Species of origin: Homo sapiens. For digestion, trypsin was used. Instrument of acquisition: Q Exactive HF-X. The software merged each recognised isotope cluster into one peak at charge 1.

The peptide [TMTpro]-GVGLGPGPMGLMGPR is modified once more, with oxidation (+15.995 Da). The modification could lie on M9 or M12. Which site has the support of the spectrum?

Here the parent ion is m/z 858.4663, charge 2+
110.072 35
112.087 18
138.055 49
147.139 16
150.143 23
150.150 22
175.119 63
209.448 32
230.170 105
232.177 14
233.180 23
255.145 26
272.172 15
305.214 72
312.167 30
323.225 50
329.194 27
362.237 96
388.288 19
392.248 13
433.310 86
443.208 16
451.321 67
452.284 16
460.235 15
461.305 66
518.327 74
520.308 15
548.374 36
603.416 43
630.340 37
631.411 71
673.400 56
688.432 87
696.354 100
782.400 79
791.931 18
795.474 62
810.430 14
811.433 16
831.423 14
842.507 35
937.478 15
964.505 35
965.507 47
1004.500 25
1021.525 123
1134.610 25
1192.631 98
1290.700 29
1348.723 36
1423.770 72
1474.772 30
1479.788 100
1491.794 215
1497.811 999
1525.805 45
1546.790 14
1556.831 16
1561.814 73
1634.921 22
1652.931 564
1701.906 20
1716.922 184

Localized to M9: [TMTpro]-GVGLGPGPM[Oxidation]GLMGPR. It is M9, and not M12, that fits y4 at 460.235 and y6 at 630.340.

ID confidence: very high, 99%
Ion assignments: [(175.119, "y1"), (272.172, "y2"), (329.194, "y3"), (460.235, "y4"), (630.340, "y6"), (362.237, "b1"), (461.305, "b2"), (518.327, "b3"), (631.411, "b4"), (688.432, "b5"), (842.507, "b7"), (255.145, "y2-NH3"), (312.167, "y3-NH3"), (443.208, "y4-NH3"), (810.430, "y8-CH4SO"), (964.505, "y10-CH4SO"), (1021.525, "y11-CH4SO"), (1134.610, "y12-CH4SO"), (1290.700, "y14-CH4SO"), (433.310, "a2"), (603.416, "a4"), (112.087, "imm(R-NH3)"), (305.214, "cleaved tag")]